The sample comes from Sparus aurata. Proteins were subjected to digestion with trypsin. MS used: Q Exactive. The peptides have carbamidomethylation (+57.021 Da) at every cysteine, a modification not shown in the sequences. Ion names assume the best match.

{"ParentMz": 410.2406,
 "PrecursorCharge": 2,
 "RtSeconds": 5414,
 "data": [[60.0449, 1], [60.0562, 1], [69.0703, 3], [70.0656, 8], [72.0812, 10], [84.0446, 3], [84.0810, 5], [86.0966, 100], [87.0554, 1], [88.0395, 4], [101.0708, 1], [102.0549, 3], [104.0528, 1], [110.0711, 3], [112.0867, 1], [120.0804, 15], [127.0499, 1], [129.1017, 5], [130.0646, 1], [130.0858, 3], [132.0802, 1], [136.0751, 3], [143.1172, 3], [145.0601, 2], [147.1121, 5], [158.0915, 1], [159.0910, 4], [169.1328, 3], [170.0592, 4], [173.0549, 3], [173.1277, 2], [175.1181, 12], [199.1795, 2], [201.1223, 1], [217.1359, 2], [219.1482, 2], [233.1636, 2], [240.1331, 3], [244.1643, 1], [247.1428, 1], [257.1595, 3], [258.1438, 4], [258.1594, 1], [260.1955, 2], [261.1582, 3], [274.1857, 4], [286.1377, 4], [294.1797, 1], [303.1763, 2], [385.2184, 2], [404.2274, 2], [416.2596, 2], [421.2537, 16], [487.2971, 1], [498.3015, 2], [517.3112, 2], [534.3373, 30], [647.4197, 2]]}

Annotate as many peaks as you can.
175.12  y1
274.19  y2
421.25  y3
534.34  y4
647.42  y5
173.05  b2
286.14  b3
158.09  y1-NH3
257.16  y2-NH3
404.23  y3-NH3
517.31  y4-NH3
88.04  a1
145.06  a2
258.14  a3
219.15  int FV-CO
233.16  int LF-CO
247.14  int FV
261.16  int LF
72.08  imm. V
86.10  imm. L/I
112.09  imm. R-NH3
120.08  imm. F

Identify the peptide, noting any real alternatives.
DGILFVR
Confidence in the match: 99%

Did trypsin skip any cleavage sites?
Count: 0.